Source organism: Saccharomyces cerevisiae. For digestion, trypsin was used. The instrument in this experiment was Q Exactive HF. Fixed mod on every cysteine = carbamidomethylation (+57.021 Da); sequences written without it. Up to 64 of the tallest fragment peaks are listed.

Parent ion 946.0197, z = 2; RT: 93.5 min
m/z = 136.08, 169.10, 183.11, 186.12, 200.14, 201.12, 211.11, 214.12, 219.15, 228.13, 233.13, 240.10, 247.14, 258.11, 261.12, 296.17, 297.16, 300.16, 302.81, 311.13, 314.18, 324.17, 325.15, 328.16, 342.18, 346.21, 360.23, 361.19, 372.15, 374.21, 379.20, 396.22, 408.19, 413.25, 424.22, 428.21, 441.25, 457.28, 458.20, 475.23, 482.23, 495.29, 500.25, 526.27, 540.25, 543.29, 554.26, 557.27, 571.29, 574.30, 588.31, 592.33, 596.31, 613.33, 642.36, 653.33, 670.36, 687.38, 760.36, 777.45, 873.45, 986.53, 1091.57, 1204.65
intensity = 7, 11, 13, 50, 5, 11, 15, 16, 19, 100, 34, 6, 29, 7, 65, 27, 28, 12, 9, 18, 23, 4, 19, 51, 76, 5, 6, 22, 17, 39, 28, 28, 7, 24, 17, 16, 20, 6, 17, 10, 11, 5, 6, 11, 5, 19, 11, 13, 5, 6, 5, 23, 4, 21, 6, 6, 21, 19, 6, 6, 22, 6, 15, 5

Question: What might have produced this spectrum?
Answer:
1. LNNVFVIGEQGKPYISL	0.99

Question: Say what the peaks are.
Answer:
mz,ion
228.13,b2
342.18,b3
328.16,internal NNV
374.21,internal PYI
413.25,a4
592.33,y5
314.18,a3
361.19,internal NVF
670.36,b6-NH3
441.25,b4
687.38,b6
325.15,b3-NH3
424.22,b4-NH3
372.15,internal GEQG
428.21,internal IGEQ
1091.57,y10
211.11,b2-NH3
300.16,internal IGE
201.12,y2-H2O
475.23,internal NNVF
136.08,Imm-Y
777.45,y7
986.53,b9
360.23,internal FVI
346.21,internal VFV
571.29,b5-NH3
588.31,b5
1204.65,y11
200.14,a2
324.17,b3-H2O

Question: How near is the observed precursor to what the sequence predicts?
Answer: That is an error of -0.1 ppm, since the calculated m/z is 946.0198.

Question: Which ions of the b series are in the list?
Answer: b2, b3, b4, b5, b6 and b9.